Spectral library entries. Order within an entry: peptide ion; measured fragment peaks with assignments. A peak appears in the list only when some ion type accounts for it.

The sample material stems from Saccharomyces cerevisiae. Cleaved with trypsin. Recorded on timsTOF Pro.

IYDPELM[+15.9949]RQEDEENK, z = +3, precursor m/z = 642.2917
[1648.7040,100] = y13
[1533.6799,98] = y12
[1811.7716,57] = y14
[824.8548,51] = y13(2+)
[392.1784,24] = b3
[249.1592,21] = a2
[277.1498,10] = b2
[519.2416,7] = y4
[634.2616,5] = y5
[636.6049,5] = p-NH3(3+)
[597.7562,4] = y9(2+)
[654.2992,4] = y10(2+)
Confidence: very strong